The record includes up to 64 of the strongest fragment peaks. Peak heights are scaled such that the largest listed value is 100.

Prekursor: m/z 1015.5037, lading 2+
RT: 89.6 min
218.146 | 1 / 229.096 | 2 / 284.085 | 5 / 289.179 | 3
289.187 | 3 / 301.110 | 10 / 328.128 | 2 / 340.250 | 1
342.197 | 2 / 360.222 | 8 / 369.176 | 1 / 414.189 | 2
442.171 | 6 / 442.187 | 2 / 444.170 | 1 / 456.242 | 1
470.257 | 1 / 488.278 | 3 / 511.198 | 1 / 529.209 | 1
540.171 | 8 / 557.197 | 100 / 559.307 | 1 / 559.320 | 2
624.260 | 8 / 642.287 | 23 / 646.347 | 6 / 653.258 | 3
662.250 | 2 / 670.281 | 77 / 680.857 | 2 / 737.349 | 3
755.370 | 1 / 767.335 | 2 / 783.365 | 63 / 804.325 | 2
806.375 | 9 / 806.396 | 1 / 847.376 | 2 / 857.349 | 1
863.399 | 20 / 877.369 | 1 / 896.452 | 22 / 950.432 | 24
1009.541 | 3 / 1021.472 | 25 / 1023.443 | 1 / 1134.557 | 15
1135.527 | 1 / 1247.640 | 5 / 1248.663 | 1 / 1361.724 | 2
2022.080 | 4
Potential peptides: {"C(pyrocam)IANDIIIIASGC(cam)SAQAAAK": "fair, 70%", "something else": "speculative, 30%"}
Annotated peaks: 218.15 y2, 229.10 a2, 289.19 y3, 301.11 int AND, 328.13 b3, 342.20 int DII, 360.22 y4, 442.17 b4, 456.24 int NDII, 488.28 y5, 540.17 b5-NH3, 557.20 b5, 559.32 y6, 642.29 a6, 646.35 y7, 653.26 b6-NH3, 670.28 b6, 680.86 y14(2+), 755.37 a7, 783.37 b7, 806.38 y8, 863.40 y9, 896.45 b8, 950.43 y10, 1009.54 b9, 1021.47 y11, 1134.56 y12, 1247.64 y13

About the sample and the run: The enzyme used for digestion was trypsin.